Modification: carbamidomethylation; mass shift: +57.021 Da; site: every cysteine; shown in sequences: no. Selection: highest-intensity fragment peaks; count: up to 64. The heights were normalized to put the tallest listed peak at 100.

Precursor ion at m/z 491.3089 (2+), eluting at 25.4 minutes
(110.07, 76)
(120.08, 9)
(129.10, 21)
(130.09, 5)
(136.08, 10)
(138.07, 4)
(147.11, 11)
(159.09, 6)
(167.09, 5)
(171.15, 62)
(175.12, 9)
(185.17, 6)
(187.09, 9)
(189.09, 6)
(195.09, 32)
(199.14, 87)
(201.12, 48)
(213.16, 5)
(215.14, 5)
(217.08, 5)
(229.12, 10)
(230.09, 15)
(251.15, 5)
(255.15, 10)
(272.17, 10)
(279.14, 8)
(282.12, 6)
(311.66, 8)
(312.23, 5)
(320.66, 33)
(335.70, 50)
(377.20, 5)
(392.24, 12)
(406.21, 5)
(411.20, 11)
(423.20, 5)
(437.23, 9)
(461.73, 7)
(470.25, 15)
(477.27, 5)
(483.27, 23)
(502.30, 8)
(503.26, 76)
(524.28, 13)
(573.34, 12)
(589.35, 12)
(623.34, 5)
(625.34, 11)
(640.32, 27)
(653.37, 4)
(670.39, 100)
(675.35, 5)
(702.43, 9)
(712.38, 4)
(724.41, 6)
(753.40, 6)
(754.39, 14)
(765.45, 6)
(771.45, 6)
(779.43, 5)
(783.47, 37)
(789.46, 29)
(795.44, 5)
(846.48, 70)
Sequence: VVLPANQLK
Match confidence: 99%
Theoretical neutral mass: 980.6019 Da | Explained intensity: 38% | Bond coverage: 5 of 8 | Neutral mass: 980.603 Da
Fragment annotation:
- 147.11: y1+
- 502.30: y4+
- 573.34: y5+
- 670.39: y6+
- 335.70: y6++
- 783.47: y7+
- 392.24: y7++
- 199.14: b2+
- 312.23: b3+
- 129.10: y1-H2O+
- 130.09: y1-NH3+
- 653.37: y6-NH3+
- 171.15: a2+
- 411.20: int. PANQ
- 524.28: int. PANQL
Looks chimeric with: HGSLGFLPR (2+, m/z 492.28): y1+ 175.12, b2+ 195.09, y2+ 272.17, b3+ 282.12, y5+ 589.35, y6+ 702.43, b7+ 712.38, y7+ 789.46, y8+ 846.48

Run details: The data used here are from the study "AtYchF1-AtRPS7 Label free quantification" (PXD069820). This sample is of Arabidopsis thaliana origin. Sample details: material: whole seedlings; time: 11 days old. The protease used was trypsin. The fragmentation method was HCD, and the measurements were made on Orbitrap Fusion Lumos.